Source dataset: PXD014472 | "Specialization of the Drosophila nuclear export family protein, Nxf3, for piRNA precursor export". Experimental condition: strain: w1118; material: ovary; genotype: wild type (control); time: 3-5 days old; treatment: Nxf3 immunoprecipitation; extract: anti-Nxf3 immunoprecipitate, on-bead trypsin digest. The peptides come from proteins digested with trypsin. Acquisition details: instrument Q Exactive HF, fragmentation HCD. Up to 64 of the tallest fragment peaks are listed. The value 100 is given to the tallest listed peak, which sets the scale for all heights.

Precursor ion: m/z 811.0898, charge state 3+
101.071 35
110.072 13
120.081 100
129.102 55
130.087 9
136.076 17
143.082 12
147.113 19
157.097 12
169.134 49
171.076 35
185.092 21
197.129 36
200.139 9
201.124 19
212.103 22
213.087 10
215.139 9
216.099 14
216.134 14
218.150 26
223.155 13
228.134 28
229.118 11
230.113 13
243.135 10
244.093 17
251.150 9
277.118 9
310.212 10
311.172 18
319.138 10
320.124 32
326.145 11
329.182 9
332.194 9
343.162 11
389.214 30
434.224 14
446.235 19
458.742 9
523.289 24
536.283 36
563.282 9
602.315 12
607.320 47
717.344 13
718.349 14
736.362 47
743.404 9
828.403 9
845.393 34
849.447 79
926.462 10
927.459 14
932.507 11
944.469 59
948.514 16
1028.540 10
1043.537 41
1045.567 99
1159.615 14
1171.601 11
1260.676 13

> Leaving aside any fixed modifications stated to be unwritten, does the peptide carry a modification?
No, none.

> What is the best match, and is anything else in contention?
#1 SKGSLEDQVVQTNPVLEAFGNAK (confident, 99%)

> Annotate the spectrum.
147.11 (y1 +K); 218.15 (y2 +A); 332.19 (y3 +N); 389.21 (y4 +G); 536.28 (y5 +F); 607.32 (y6 +A); 736.36 (y7 +E); 849.45 (y8 +L); 948.51 (y9 +V); 1045.57 (y10 +P); 523.29 (y10²⁺); 1159.62 (y11 +N); 216.13 (b2 +SK); 602.32 (b6); 717.34 (b7 +D); 845.39 (b8 +Q); 944.47 (b9 +V); 1043.54 (b10 +V); 1171.60 (b11 +Q); 129.10 (y1-H2O); 130.09 (y1-NH3); 200.14 (y2-H2O); 201.12 (y2-NH3); 718.35 (y7-H2O); 1028.54 (y10-NH3); 343.16 (b4-NH3); 228.13 (b5-H2O²⁺); 926.46 (b9-H2O); 169.13 (int(PV-CO)); 197.13 (int(PV)); 212.10 (int(NP)); 215.14 (int(LE-CO)); 216.10 (int(TN)); 230.11 (int(QT)); 243.14 (int(LE)); 244.09 (int(DQ)); 310.21 (int(PVL)); 311.17 (int(NPV)); 319.14 (int(FGN)); 329.18 (int(VQT)); 101.07 (Q immonium); 120.08 (F immonium)

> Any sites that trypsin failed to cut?
No cut occurred after K2, so the count is 1.

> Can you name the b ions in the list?
b2, b6, b7, b8, b9, b10 and b11.